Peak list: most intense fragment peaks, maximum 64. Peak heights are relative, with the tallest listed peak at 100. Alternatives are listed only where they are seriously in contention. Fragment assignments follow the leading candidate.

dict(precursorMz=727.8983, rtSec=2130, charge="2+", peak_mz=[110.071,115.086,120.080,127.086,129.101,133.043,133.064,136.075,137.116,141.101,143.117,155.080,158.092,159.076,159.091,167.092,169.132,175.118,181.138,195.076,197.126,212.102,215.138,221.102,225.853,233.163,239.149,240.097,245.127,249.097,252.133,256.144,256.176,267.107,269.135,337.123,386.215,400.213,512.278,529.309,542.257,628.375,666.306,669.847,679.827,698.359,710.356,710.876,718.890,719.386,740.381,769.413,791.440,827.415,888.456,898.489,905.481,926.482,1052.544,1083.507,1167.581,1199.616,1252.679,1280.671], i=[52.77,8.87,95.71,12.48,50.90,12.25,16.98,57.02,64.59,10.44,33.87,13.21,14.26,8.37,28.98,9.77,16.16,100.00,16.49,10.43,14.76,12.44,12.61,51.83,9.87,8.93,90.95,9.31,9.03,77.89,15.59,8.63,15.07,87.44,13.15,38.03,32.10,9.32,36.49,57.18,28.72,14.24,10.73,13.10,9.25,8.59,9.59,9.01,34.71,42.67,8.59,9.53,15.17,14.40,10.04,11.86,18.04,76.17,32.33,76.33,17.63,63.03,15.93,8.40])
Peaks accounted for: 175.118: y1 | 529.309: y5 | 628.375: y6 | 791.440: y7 | 905.481: y8 | 1052.544: y9 | 1199.616: y10 | 256.176: b2 | 827.415: b6 | 926.482: b7 | 512.278: b8²⁺ | 1167.581: b10 | 1280.671: b11 | 158.092: y1-NH3 | 888.456: y8-NH3 | 669.847: y11-NH3²⁺ | 239.149: b2-NH3 | 386.215: b3-NH3 | 898.489: a7 | 1252.679: a11 | 718.890: precursor-H2O²⁺ | 719.386: precursor-NH3²⁺ | 169.132: VP-CO internal | 197.126: VP internal | 120.080: immonium F | 136.075: immonium Y
What it could be:
- VRFFNYVPSGIR (99%)
Intensity explained: 51% | From protein: U3 small nucleolar RNA-associated protein 4 homolog (UTP4, Q969X6) | Protein positions: 9-20 | Protein's organism: Homo sapiens | Precursor neutral mass: 1453.782 Da | Residues the ladder does not order: V1-R2, S9-G10

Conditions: The sample is from Homo sapiens. The study asks whether the androgen dihydrotestosterone changes the proteome of primary human proximal tubular epithelial cells, compared with estradiol and control treatment. Proteomes were quantified with a spike-in SILAC standard in 4 independent experiments, and each sample was fractionated before LC-MS. Sample conditions: material: primary proximal tubular epithelial cells; method: SILAC spike-in (heavy reference), Q Exactive. These are HCD spectra.